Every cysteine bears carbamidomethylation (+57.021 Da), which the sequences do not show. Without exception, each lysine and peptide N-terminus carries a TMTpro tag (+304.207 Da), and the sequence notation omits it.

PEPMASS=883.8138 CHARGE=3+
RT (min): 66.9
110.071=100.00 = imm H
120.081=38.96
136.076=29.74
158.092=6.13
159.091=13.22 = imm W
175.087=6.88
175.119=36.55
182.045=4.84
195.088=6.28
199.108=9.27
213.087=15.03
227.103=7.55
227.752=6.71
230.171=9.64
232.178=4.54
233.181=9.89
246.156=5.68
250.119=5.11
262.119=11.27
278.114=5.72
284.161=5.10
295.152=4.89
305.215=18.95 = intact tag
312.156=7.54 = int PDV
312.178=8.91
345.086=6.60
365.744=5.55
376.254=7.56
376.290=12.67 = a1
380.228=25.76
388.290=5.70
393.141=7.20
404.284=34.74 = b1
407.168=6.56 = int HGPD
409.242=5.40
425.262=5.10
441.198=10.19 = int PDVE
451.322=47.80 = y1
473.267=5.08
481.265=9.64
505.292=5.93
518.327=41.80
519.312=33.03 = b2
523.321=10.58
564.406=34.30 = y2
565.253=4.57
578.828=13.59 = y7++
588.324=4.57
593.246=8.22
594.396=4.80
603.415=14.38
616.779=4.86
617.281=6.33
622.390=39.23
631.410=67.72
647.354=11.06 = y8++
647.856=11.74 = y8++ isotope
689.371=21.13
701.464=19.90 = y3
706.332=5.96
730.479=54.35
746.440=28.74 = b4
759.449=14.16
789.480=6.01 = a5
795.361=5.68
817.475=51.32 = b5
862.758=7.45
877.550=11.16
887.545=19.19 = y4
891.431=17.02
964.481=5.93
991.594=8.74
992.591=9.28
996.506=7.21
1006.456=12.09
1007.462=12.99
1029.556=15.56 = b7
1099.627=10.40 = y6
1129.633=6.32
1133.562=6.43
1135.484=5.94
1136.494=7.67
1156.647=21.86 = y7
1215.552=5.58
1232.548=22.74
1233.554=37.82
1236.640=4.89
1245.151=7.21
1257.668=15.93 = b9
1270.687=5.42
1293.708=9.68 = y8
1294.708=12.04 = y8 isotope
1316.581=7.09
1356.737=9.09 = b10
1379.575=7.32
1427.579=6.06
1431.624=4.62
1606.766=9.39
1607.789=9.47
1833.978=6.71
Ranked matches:
1. VDINAPDVEVHGPDWHLK | 0.99
PTMs: only the fixed ones
Monoisotopic mass: 2648.4208 Da
Mass error: -0.5 ppm
Intensity explained: 39%
Bond coverage: 13 of 17
Organism: Homo sapiens
Precursor neutral mass: 2648.420 Da
Probably co-isolated: VNIVFNYDM[+15.9949]PEDSDTYLHR (3+), giving y1 175.119, y2 312.178, y3 425.262, b2 518.327, y4 588.324, b3 631.410, y5 689.371, b4 730.479, b5 877.550, y7 891.431, b6 991.594, y8 1006.456

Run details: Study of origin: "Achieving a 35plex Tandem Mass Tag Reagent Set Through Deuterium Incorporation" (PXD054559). Sample from Homo sapiens. Sample conditions: material: cells. Proteolysis: trypsin. Fragmentation: HCD.